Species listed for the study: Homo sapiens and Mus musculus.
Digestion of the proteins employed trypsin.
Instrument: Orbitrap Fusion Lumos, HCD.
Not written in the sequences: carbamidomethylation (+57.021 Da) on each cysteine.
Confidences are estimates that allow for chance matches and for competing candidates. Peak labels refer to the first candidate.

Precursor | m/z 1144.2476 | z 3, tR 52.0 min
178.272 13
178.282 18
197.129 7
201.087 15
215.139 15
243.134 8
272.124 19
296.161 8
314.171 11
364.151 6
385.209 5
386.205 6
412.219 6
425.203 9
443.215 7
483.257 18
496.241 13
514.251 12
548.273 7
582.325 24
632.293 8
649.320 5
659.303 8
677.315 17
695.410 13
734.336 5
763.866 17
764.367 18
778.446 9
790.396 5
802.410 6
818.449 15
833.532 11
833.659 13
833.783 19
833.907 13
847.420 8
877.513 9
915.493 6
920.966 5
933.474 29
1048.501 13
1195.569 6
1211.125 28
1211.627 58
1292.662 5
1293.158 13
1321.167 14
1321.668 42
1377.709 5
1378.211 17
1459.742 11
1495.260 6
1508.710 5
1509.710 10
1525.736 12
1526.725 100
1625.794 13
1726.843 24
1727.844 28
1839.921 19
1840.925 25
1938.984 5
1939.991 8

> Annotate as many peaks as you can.
* 818.449 = y7
* 933.474 = y8
* 1048.501 = y9
* 1195.569 = y10
* 1526.725 = y13
* 763.866 = y13^2+
* 1625.794 = y14
* 1726.843 = y15
* 1839.921 = y16
* 1938.984 = y17
* 1211.125 = y22^2+
* 1292.662 = y23^2+
* 1321.167 = y24^2+
* 1377.709 = y25^2+
* 243.134 = b2
* 314.171 = b3
* 443.215 = b4
* 514.251 = b5
* 677.315 = b6
* 790.396 = b7
* 847.420 = b8
* 1508.710 = y13-H2O
* 1509.710 = y13-NH3
* 296.161 = b3-H2O
* 425.203 = b4-H2O
* 496.241 = b5-H2O
* 659.303 = b6-H2O
* 215.139 = a2
* 649.320 = a6
* 197.129 = int PV
* 201.087 = int AE
* 272.124 = int AEA
* 364.151 = int EAY
* 385.209 = int IAEA
* 386.205 = int VTNA
* 412.219 = int PVTN
* 483.257 = int PVTNA
* 582.325 = int PVTNAV
* 764.367 = y13^2+ isotope
* 1211.627 = y22^2+ isotope
* 1293.158 = y23^2+ isotope
* 1321.668 = y24^2+ isotope
* 1727.844 = y15 isotope
* 1840.925 = y16 isotope
* 1939.991 = y17 isotope

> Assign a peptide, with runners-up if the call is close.
1. EIAEAYLGYPVTNAVITVPAYFN(deam)DSQRQATK (prob. 0.99)